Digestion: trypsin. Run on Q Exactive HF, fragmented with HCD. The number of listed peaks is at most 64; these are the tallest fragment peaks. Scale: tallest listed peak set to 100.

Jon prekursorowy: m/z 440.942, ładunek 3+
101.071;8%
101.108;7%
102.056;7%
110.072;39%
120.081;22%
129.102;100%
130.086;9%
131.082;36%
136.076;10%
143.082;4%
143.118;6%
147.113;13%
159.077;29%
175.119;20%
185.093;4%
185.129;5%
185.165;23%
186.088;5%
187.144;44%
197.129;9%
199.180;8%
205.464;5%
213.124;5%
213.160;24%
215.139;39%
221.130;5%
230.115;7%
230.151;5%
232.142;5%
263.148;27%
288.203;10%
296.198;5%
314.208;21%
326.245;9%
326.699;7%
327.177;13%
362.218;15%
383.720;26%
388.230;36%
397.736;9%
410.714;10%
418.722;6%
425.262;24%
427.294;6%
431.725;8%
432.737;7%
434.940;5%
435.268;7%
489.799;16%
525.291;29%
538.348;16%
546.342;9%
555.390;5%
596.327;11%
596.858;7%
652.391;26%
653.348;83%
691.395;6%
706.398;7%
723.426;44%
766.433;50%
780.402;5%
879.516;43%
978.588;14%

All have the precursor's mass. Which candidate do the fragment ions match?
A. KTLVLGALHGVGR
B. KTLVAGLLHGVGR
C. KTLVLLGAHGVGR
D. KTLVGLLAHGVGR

Option C, KTLVLLGAHGVGR.

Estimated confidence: high
Identified fragments:
- y1, 175.12
- y2, 232.14
- y4, 388.23
- y5, 525.29
- y5++, 263.15
- y6, 596.33
- y7, 653.35
- y7++, 327.18
- y8, 766.43
- y8++, 383.72
- y9, 879.52
- y10, 978.59
- y10++, 489.80
- y11++, 546.34
- y12++, 596.86
- b2, 230.15
- b5, 555.39
- b2-NH3, 213.12
- a1, 101.11
- precursor-H2O+++, 434.94
- precursor-NH3+++, 435.27
- internal LV-CO, 185.17
- internal TL-CO, 187.14
- internal TL-H2O, 197.13
- internal LV, 213.16
- internal TL, 215.14
- internal TLV-H2O, 296.20
- internal TLV, 314.21
- internal LVL, 326.25
- internal TLVL, 427.29
- immonium H, 110.07